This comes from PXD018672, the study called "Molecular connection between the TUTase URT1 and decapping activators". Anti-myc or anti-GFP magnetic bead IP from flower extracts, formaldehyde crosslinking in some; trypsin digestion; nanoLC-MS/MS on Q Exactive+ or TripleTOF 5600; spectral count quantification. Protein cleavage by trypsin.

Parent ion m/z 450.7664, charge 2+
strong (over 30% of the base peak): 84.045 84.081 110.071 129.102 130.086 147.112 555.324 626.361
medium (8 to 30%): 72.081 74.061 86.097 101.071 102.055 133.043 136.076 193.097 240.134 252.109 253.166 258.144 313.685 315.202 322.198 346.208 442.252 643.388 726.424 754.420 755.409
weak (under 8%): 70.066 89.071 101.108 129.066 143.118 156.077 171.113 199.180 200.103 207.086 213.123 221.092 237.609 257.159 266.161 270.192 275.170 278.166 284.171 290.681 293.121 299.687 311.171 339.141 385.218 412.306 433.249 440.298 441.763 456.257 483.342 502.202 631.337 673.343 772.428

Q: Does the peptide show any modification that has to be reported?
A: The answer is no.

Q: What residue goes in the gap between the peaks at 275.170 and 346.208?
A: gap=71.038; residue=alanine (A); residue mass=71.037

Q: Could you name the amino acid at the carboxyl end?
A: K = lysine.

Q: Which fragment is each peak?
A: 147.112 y1 +K, 275.170 y2 +Q, 346.208 y3 +A, 631.337 y6 +GID, 270.192 b2 +LR, 440.298 b4 +GI, 555.324 b5 +D, 278.166 b5 2+, 626.361 b6 +A, 313.685 b6 2+, 754.420 b7 +Q, 129.102 y1-H2O, 130.086 y1-NH3, 257.159 y2-H2O, 258.144 y2-NH3, 385.218 y7-H2O 2+, 253.166 b2-NH3, 726.424 a7, 441.763 parent-H2O 2+, 442.252 parent-NH3 2+, 143.118 int. GI-CO, 171.113 int. GI, 200.103 int. AQ, 84.045 imm(Q-NH3), 84.081 imm(K-NH3), 86.097 imm(L/I), 101.071 imm(Q), 101.108 imm(K)

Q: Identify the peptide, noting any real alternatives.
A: {"LRGIDAQK": 0.99}

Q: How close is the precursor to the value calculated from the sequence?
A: The expected m/z is 450.7667, making the error -0.7 ppm.

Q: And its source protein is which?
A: T-complex protein 1 subunit epsilon (CCT5, O04450), residues 24 to 31.

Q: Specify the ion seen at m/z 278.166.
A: The ion observed at m/z 278.166 is b5 2+. It represents the first 5 residues (LRGID), charge 2+.

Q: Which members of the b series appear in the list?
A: b2, b4, b5, b6 and b7.